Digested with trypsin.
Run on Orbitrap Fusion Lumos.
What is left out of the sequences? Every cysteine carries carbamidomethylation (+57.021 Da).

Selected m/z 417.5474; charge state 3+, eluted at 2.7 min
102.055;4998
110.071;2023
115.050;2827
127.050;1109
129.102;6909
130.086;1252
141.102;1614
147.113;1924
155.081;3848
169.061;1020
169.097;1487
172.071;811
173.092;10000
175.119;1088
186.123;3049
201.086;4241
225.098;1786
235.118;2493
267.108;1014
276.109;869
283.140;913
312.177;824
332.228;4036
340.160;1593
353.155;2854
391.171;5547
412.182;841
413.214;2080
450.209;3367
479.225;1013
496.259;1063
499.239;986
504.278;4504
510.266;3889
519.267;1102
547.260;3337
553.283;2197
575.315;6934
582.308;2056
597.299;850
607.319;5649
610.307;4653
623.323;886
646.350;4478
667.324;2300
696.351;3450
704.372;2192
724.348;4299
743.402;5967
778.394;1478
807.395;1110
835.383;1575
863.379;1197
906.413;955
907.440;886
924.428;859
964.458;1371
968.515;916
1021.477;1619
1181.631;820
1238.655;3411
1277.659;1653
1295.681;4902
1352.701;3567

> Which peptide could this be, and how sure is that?
SHQPPPPPHEK - 99%

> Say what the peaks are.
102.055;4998 [imm(E)]
110.071;2023 [imm(H)]
115.050;2827 [unknown]
127.050;1109 [unknown]
129.102;6909 [y1-H2O]
130.086;1252 [y1-NH3]
141.102;1614 [unknown]
147.113;1924 [y1]
155.081;3848 [unknown]
169.061;1020 [unknown]
169.097;1487 [unknown]
172.071;811 [unknown]
173.092;10000 [unknown]
175.119;1088 [unknown]
186.123;3049 [unknown]
201.086;4241 [unknown]
225.098;1786 [b2]
235.118;2493 [unknown]
267.108;1014 [unknown]
276.109;869 [unknown]
283.140;913 [unknown]
312.177;824 [unknown]
332.228;4036 [unknown]
340.160;1593 [unknown]
353.155;2854 [b3]
391.171;5547 [unknown]
412.182;841 [unknown]
413.214;2080 [y3]
450.209;3367 [b4]
479.225;1013 [unknown]
496.259;1063 [unknown]
499.239;986 [unknown]
504.278;4504 [unknown]
510.266;3889 [y4]
519.267;1102 [a5]
547.260;3337 [b5]
553.283;2197 [unknown]
575.315;6934 [unknown]
582.308;2056 [unknown]
597.299;850 [unknown]
607.319;5649 [y5]
610.307;4653 [unknown]
623.323;886 [unknown]
646.350;4478 [unknown]
667.324;2300 [unknown]
696.351;3450 [unknown]
704.372;2192 [y6]
724.348;4299 [b7-NH3]
743.402;5967 [unknown]
778.394;1478 [unknown]
807.395;1110 [unknown]
835.383;1575 [unknown]
863.379;1197 [unknown]
906.413;955 [unknown]
907.440;886 [unknown]
924.428;859 [unknown]
964.458;1371 [unknown]
968.515;916 [unknown]
1021.477;1619 [unknown]
1181.631;820 [unknown]
1238.655;3411 [unknown]
1277.659;1653 [unknown]
1295.681;4902 [unknown]
1352.701;3567 [unknown]

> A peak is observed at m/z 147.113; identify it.
m/z 147.113 is identified as y1, representing the last residue (K), charge 1+.